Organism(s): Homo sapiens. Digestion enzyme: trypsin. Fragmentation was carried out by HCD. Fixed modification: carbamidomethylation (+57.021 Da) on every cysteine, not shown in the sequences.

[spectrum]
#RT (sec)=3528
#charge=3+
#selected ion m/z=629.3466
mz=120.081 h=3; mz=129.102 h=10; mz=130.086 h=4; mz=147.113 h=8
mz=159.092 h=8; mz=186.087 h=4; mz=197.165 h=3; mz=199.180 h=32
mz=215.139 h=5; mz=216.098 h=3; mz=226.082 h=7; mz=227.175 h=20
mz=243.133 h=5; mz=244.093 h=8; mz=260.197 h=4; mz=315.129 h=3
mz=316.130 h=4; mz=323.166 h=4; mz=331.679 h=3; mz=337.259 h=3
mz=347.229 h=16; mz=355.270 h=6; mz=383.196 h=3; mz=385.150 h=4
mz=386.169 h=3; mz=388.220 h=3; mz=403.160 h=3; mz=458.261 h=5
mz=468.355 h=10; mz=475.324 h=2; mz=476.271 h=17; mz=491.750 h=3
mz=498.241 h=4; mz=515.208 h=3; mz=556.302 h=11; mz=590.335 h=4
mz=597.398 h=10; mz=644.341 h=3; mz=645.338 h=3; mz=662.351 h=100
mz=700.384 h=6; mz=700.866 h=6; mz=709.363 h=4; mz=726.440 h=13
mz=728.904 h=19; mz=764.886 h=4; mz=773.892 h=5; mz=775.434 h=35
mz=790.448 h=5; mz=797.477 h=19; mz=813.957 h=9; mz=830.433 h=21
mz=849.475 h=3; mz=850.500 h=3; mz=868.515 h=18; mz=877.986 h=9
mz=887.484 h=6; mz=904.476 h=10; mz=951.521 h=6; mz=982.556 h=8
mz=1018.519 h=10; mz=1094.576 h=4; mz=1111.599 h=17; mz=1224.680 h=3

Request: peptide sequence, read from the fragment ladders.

The precursor has m/z 629.3466 and charge 3+, which gives a neutral mass of 1885.018 Da.

y ladder as read from the C-terminus, with water plus a proton (19.018) as the base:
y1 147.113: +128.095 = K
y2 260.197: +113.084 = L/I
y3 347.229: +87.032 = S
y4 476.271: +129.042 = E
y5 662.351: +186.080 = W
y6 775.434: +113.083 = L/I
y7 904.476: +129.042 = E
y8 1018.519: +114.043 = N
The last y ion falls 867.51 short of MH+, which corresponds to an unread stretch

b ions read from the N-terminal end; the starting point is a proton (1.007):
b? 355.270: +354.263 = an unread stretch
b? 468.355: +113.085 = L/I
b? 597.398: +129.043 = E
b? 726.440: +129.042 = tentatively E
b? 797.477: +71.037 = A
b? 868.515: +71.038 = A
b? 982.556: +114.041 = N
b? 1111.599: +129.043 = E
b? 1224.680: +113.081 = L/I

So far the sequence reads [354.263 Da]LE[129.042 Da]AANELWESLK, with masses in place of the unread parts. L = Leu or Ile.

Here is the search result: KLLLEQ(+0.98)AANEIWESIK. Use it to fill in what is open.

354.263: KLL, 354.263 by calculation
129.042: Q(+0.98), 129.043 by calculation
Whole peptide: calculated 1885.020 Da, measured 1885.018.

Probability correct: 0.99
Marked peaks: y1-H2O = 129.102 | y1-NH3 = 130.086 | y1 = 147.113 | immonium W = 159.092 | int(AN) = 186.087 | int(LL-CO) = 199.180 | int(LE-CO) = 215.139 | int(NE-CO) = 216.098 | int(NE-H2O) = 226.082 | int(LL) = 227.175 | int(LE) = 243.133 | int(NE) = 244.093 | y2 = 260.197 | int(ANE) = 315.129 | int(WE) = 316.130 | y5-NH3 2+ = 323.166 | y5 2+ = 331.679 | b3-H2O = 337.259 | y3 = 347.229 | b3 = 355.270 | int(WES-H2O) = 385.150 | int(Q(+0.98)AAN) = 386.169 | y6 2+ = 388.220 | int(WES) = 403.160 | y4-H2O = 458.261 | b4 = 468.355 | y4 = 476.271 | b10 2+ = 556.302 | b5 = 597.398 | y5-H2O = 644.341 | y5 = 662.351 | b6 = 726.440 | y6 = 775.434 | b7 = 797.477 | b8-H2O = 850.500 | b8 = 868.515 | y7 = 904.476 | b9 = 982.556 | y8 = 1018.519 | b10-NH3 = 1094.576 | b10 = 1111.599 | b11 = 1224.680